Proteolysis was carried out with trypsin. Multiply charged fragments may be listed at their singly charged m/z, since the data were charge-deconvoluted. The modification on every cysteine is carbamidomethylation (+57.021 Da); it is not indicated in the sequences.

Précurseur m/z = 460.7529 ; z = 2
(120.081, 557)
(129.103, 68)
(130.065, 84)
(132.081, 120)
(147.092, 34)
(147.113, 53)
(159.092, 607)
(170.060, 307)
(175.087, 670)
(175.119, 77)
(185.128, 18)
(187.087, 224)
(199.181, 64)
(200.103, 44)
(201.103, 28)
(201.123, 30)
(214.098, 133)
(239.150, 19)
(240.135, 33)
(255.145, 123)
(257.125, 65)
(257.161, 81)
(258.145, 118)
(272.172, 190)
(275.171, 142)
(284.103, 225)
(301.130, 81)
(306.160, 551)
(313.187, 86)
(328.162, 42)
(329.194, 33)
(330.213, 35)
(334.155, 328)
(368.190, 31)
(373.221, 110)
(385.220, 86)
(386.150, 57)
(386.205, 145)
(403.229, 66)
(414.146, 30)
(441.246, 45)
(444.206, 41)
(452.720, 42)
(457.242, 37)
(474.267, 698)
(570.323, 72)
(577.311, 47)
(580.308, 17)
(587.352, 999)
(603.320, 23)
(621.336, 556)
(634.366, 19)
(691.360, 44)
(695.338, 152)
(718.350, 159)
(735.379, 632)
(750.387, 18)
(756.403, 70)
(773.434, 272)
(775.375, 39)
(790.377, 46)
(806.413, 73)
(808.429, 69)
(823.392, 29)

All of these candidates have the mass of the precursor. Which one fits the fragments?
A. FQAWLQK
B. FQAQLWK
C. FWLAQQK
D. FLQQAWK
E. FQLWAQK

Answer: C

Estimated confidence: 99%
Fragment assignments:
147.113: y1
275.171: y2
403.229: y3
474.267: y4
587.352: y5
773.434: y6
334.155: b2
129.103: y1-H2O
257.161: y2-H2O
258.145: y2-NH3
385.220: y3-H2O
386.205: y3-NH3
457.242: y4-NH3
570.323: y5-NH3
756.403: y6-NH3
306.160: a2
185.128: int(LA)
200.103: int(AQ)
257.125: int(QQ)
313.187: int(LAQ)
328.162: int(AQQ)
441.246: int(LAQQ)
120.081: imm(F)
159.092: imm(W)